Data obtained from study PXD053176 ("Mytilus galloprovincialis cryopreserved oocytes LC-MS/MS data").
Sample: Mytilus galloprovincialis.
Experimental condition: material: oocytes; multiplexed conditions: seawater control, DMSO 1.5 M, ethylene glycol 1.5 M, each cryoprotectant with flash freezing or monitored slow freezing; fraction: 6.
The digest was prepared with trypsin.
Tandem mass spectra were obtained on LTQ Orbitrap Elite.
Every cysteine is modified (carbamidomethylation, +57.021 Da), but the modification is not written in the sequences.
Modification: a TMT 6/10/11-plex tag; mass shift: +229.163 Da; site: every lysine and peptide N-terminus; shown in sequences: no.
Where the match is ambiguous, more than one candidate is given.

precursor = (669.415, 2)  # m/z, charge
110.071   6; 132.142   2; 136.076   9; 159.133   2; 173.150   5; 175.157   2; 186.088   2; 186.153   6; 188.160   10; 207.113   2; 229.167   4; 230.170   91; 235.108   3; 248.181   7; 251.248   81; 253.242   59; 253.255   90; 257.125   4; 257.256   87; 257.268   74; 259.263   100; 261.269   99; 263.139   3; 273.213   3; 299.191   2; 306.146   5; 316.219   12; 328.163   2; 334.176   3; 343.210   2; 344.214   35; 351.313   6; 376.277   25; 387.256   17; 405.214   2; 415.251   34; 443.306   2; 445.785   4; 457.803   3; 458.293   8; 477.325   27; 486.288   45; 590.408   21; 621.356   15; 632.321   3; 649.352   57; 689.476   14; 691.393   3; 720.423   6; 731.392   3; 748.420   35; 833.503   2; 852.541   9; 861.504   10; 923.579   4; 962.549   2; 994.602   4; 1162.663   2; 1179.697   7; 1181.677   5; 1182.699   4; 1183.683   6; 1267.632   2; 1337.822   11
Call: NAAYVITK
Assignment confidence: 99%
Not ruled out: -
Formula: C56[13C]8H106N12[15N]2O16
Intensity explained: 42%
Bonds covered: 7 of 7
Stretches of unproven order: none
Interpreted peaks:
110.071   6 = ?; 132.142   2 = ?; 136.076   9 = imm Y; 159.133   2 = ?; 173.150   5 = ?; 175.157   2 = ?; 186.088   2 = ?; 186.153   6 = ?; 188.160   10 = ?; 207.113   2 = ?; 229.167   4 = ?; 230.170   91 = intact tag; 235.108   3 = ?; 248.181   7 = ?; 251.248   81 = ?; 253.242   59 = ?; 253.255   90 = ?; 257.125   4 = ?; 257.256   87 = ?; 257.268   74 = ?; 259.263   100 = ?; 261.269   99 = ?; 263.139   3 = ?; 273.213   3 = ?; 299.191   2 = ?; 306.146   5 = int AAY; 316.219   12 = a1; 328.163   2 = ?; 334.176   3 = int AYV; 343.210   2 = ?; 344.214   35 = b1; 351.313   6 = ?; 376.277   25 = y1; 387.256   17 = a2; 405.214   2 = int AAYV; 415.251   34 = b2; 443.306   2 = ?; 445.785   4 = ?; 457.803   3 = ?; 458.293   8 = a3; 477.325   27 = y2; 486.288   45 = b3; 590.408   21 = y3; 621.356   15 = a4; 632.321   3 = b4-NH3; 649.352   57 = b4; 689.476   14 = y4; 691.393   3 = ?; 720.423   6 = a5; 731.392   3 = b5-NH3; 748.420   35 = b5; 833.503   2 = a6; 852.541   9 = y5; 861.504   10 = b6; 923.579   4 = y6; 962.549   2 = b7; 994.602   4 = ?; 1162.663   2 = ?; 1179.697   7 = ?; 1181.677   5 = ?; 1182.699   4 = ?; 1183.683   6 = ?; 1267.632   2 = ?; 1337.822   11 = p